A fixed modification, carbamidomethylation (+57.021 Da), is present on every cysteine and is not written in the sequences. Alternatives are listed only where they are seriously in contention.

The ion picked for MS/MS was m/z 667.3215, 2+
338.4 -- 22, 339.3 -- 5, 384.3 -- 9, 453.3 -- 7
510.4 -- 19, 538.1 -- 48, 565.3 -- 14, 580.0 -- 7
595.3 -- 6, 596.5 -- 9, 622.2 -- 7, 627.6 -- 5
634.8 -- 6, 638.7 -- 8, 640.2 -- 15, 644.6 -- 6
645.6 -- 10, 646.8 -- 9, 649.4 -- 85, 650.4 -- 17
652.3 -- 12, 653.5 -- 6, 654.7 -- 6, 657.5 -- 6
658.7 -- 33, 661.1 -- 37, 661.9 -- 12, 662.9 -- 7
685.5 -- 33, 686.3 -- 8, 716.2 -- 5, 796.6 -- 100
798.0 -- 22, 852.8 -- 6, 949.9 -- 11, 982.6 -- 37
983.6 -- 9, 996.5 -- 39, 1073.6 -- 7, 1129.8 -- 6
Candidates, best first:
#1 FGFWFPVDYR	99%
Molecular formula: C69H84N14O14; Bond coverage: 6 of 9; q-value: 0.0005; Precursor neutral mass: 1332.628 Da; Residues whose order the peaks leave open: F1-G2, P6-V7, Y9-R10
Ion assignments:
338.4 -- 22 <y(2)>, 339.3 -- 5 <n/a>, 384.3 -- 9 <n/a>, 453.3 -- 7 <y(3)>
510.4 -- 19 <a(4)>, 538.1 -- 48 <b(4)>, 565.3 -- 14 <y(8)^2>, 580.0 -- 7 <n/a>
595.3 -- 6 <n/a>, 596.5 -- 9 <n/a>, 622.2 -- 7 <n/a>, 627.6 -- 5 <n/a>
634.8 -- 6 <n/a>, 638.7 -- 8 <n/a>, 640.2 -- 15 <n/a>, 644.6 -- 6 <n/a>
645.6 -- 10 <n/a>, 646.8 -- 9 <n/a>, 649.4 -- 85 <y(5)>, 650.4 -- 17 <y(5) iso1>
652.3 -- 12 <n/a>, 653.5 -- 6 <n/a>, 654.7 -- 6 <n/a>, 657.5 -- 6 <a(5)>
658.7 -- 33 <parent-18^2>, 661.1 -- 37 <n/a>, 661.9 -- 12 <n/a>, 662.9 -- 7 <n/a>
685.5 -- 33 <b(5)>, 686.3 -- 8 <n/a>, 716.2 -- 5 <n/a>, 796.6 -- 100 <y(6)>
798.0 -- 22 <n/a>, 852.8 -- 6 <n/a>, 949.9 -- 11 <n/a>, 982.6 -- 37 <y(7)>
983.6 -- 9 <y(7) iso1>, 996.5 -- 39 <b(8)>, 1073.6 -- 7 <n/a>, 1129.8 -- 6 <y(8)>

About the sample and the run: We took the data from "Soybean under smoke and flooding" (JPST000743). Recorded for this sample: organism: Glycine max. Enzyme used for proteolysis: trypsin. Measured on LTQ Orbitrap. The fragment scans are low resolution (about ±0.5 m/z).